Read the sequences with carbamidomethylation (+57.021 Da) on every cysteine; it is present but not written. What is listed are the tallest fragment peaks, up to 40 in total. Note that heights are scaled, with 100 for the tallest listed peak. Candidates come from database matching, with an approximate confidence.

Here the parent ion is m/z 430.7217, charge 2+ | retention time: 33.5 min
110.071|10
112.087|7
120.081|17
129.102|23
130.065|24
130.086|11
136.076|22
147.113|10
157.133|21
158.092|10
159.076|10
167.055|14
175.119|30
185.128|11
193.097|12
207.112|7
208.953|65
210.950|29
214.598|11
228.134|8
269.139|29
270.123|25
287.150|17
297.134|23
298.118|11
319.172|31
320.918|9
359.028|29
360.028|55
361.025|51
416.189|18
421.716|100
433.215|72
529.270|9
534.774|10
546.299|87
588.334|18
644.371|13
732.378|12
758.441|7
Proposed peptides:
1. QWLNSGR (0.99)
Molecular formula: C37H57N13O11
Precursor error: -1.4 ppm
Bond coverage: 5 of 6
Protein: Protein phosphatase 1 regulatory subunit 12B (Ppp1r12b, Q8BG95)
Residues: 201-207
Species: Mus musculus
Residues whose order the peaks leave open: S5-G6
Annotation:
  112.087 immonium R-NH3
  158.092 y1-NH3
  175.119 y1
  228.134 LN internal
  287.150 a2
  297.134 b2-H2O
  298.118 b2-NH3
  319.172 y3
  416.189 y4-NH3
  421.716 precursor-H2O²⁺
  433.215 y4
  529.270 y5-NH3
  546.299 y5
  732.378 y6

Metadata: Species: Mus musculus. Conditions of this sample: material: brain lysate; extract: RNA pulldown eluate (biotin elution). Digestion: trypsin. Instrument = Q Exactive HF.